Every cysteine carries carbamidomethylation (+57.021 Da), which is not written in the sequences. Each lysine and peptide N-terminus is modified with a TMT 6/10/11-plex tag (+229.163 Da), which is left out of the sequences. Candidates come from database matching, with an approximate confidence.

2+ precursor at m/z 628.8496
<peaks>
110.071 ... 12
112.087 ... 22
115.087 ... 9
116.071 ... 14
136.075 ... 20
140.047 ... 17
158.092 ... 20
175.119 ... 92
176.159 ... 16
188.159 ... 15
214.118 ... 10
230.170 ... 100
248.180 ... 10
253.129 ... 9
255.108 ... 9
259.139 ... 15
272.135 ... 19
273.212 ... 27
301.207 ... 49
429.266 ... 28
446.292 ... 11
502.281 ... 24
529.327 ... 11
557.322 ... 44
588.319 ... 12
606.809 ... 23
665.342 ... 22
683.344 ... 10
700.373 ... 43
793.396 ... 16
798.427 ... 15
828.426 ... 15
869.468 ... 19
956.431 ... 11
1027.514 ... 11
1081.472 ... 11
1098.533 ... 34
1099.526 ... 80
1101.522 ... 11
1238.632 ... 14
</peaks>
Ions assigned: tag ion 230.170 | y(1) 175.119 | b(1) 301.207 | b(3) 557.322 | y(7) 700.373 | b(2) 429.266 | a(1) 273.212 | Imm-R-NH3 112.087 | y(1)-NH3 158.092 | b(7) 869.468 | y(2)-NH3 272.135 | y(8) 828.426 | b(6) 798.427 | a(3) 529.327 | y(7)-NH3 683.344 | int(VN) 214.118
Candidates, best first:
1. AQQPGSAVNR	almost certain
Modified residues: only the fixed ones
Chemical formula: C49[13C]4H90N17[15N]O17
Bond coverage: 6 of 9
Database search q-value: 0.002
Precursor neutral mass: 1255.685 Da

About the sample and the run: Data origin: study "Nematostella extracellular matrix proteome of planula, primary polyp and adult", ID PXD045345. Species sampled: Nematostella vectensis. Sample details: material: decellularized mesoglea (extracellular matrix). Digestion protease: trypsin. The measurements were made on Q Exactive.